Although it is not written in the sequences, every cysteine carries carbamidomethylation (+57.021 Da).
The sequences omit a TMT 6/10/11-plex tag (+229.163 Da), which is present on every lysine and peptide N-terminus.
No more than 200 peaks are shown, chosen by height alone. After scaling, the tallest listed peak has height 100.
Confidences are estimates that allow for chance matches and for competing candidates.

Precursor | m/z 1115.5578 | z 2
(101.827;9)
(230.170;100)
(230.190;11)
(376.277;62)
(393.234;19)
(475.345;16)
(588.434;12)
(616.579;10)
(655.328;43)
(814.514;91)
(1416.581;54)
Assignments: {"376.277": "y1 +K", "475.345": "y2 +V", "588.434": "y3 +I", "814.514": "y5 +PE", "393.234": "b1 +Y", "655.328": "b3 +FD", "1416.581": "b10", "230.170": "tag ion"}
Best hit: YFDSCNGDLDPEIVK
Estimated probability: 90%
Modified residues: only the fixed ones; Formula: C93[13C]8H154N20[15N]2O32S; Theoretical neutral mass: 2229.1029 Da; Mass error: -0.8 ppm; Matched intensity: 93%; Backbone bonds with an ion: 6 of 14; From protein: Cyclin-dependent kinase 5 (CDK5, Q00535); Protein positions: 90-104; Protein's organism: Homo sapiens; Neutral mass: 2229.101 Da

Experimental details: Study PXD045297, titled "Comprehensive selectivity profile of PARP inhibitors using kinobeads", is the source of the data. Sample organism: Homo sapiens. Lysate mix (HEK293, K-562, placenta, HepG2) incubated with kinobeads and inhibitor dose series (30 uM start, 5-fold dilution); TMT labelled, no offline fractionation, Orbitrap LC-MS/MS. Sample conditions: material: lysate mix of HEK293, K-562, HepG2 cells and placenta; method: kinobeads pull-down, TMT labelled. The protein sample was treated with trypsin for digestion.